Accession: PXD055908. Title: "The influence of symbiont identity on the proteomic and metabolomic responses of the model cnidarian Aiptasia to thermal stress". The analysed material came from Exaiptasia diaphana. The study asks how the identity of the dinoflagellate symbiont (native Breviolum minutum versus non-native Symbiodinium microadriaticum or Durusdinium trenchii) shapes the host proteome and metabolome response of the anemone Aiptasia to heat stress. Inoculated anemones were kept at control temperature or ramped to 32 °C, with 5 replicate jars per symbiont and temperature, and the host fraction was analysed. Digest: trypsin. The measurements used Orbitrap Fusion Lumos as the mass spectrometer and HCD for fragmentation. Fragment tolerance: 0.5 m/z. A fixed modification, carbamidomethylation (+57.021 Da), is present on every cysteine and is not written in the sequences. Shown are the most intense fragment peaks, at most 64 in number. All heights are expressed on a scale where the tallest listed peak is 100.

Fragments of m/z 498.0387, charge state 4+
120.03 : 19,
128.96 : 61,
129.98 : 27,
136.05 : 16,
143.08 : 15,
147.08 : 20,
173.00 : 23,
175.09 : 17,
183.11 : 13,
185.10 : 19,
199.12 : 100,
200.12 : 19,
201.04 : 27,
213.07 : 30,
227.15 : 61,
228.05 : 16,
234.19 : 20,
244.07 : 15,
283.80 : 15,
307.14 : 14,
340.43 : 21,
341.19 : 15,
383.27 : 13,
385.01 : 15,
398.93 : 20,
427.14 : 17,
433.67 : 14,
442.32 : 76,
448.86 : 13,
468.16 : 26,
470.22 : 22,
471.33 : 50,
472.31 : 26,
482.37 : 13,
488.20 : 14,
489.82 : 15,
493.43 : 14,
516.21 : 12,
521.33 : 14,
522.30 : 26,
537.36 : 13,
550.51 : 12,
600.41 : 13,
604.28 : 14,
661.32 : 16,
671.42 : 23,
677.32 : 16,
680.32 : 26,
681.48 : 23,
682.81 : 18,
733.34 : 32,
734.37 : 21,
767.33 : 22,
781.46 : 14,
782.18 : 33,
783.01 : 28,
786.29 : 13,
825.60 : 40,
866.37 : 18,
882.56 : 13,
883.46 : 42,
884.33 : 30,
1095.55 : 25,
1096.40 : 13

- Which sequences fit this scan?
  ILLSPLKEPDPDAEPVKK (very high, 99%)

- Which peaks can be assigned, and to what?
  147.08,y1+
471.33,y4+
600.41,y5+
671.42,y6+
786.29,y7+
883.46,y8+
442.32,y8++
1095.55,y10+
677.32,y12++
733.34,y13++
782.18,y14++
825.60,y15++
227.15,b2+
383.27,b7++
199.12,a2+
884.33,y8+ isotope
1096.40,y10+ isotope

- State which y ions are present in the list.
  y1, y4, y5, y6, y7, y8, y10, y12, y13, y14 and y15.

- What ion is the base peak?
  m/z 199.12 corresponds to a2+, i.e. the first 2 residues (IL), charge 1+, minus CO.

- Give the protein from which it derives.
  Enoyl reductase (ER) domain-containing protein (A0A913XHW3), residues 371 to 388.

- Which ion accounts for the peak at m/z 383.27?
  At m/z 383.27 the ion is b7++, which denotes the first 7 residues (ILLSPLK), charge 2+.